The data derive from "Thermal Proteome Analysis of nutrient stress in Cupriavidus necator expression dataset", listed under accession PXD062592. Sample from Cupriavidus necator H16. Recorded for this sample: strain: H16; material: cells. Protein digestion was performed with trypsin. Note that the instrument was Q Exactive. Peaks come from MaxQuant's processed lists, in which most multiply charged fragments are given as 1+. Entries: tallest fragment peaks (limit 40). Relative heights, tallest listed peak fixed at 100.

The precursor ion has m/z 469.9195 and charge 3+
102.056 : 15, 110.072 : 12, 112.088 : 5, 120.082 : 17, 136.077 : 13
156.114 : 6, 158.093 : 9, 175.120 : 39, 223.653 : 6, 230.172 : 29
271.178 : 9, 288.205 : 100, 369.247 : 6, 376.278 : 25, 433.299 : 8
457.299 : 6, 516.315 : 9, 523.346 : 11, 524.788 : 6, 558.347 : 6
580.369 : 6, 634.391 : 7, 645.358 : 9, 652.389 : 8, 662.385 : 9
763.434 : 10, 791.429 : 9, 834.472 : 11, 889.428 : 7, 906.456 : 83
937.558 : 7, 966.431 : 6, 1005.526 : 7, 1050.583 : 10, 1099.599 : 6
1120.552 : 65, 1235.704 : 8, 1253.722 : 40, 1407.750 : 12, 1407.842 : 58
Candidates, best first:
  [+229.1629]-RFEEDVDIR (99%)
Precursor error: +0.7 ppm | Explained intensity: 63% | Bonds covered: 6 of 8 | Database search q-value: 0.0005 | Protein match: Transcription termination/antitermination protein NusA (nusA, Q0K9B8) | Taxon: Cupriavidus necator | Neutral mass: 1406.737 Da | Residues the ladder does not order: R1-E3
Assigned peaks:
175.12 y_1
288.21 y_2
662.39 b_3
791.43 b_4
906.46 b_5
1005.53 b_6
1120.55 b_7
158.09 y_1-NH3
271.18 y_2-NH3
516.32 b_2-NH3
645.36 b_3-NH3
889.43 b_5-NH3
634.39 a_3
763.43 a_4
1407.75 parent
102.06 imm E
112.09 imm R-NH3
120.08 imm F
230.17 cleaved tag